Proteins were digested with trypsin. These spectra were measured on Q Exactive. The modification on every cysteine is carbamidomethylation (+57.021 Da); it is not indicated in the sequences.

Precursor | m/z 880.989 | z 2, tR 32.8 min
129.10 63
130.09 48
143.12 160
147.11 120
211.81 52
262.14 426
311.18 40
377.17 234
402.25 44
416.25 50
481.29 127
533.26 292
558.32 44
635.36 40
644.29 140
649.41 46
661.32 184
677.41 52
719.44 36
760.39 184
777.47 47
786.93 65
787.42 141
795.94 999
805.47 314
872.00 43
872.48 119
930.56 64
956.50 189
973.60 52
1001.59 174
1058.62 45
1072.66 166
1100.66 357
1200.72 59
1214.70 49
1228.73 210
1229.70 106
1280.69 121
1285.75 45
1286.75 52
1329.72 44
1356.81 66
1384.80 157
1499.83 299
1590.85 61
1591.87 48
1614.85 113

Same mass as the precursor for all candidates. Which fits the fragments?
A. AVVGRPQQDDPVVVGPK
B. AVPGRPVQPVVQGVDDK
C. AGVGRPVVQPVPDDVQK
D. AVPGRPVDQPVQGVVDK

Selected: B, AVPGRPVQPVVQGVDDK. Matched b and y ions per candidate: 4 for A, 20 for B, 3 for C and 9 for D.

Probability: 99%
Identified fragments:
| m/z | ion |
|---|---|
| 147.11 | y1 |
| 262.14 | y2 |
| 377.17 | y3 |
| 533.26 | y5 |
| 661.32 | y6 |
| 760.39 | y7 |
| 956.50 | y9 |
| 1280.69 | y12 |
| 1590.85 | y15 |
| 795.94 | y15^2 |
| 481.29 | b5 |
| 677.41 | b7 |
| 805.47 | b8 |
| 1001.59 | b10 |
| 1100.66 | b11 |
| 1228.73 | b12 |
| 1285.75 | b13 |
| 1384.80 | b14 |
| 1499.83 | b15 |
| 1614.85 | b16 |
| 129.10 | y1-18 |
| 130.09 | y1-17 |
| 644.29 | y6-17 |
| 786.93 | y15-18^2 |
| 787.42 | y15-17^2 |
| 143.12 | a2 |
| 777.47 | a8 |
| 973.60 | a10 |
| 1072.66 | a11 |
| 1200.72 | a12 |
| 1356.81 | a14 |
| 872.00 | precursor-18^2 |
| 872.48 | precursor-17^2 |
| 311.18 | internal PGR |
| 635.36 | internal PGRPVQ |
| 1286.75 | b13+i |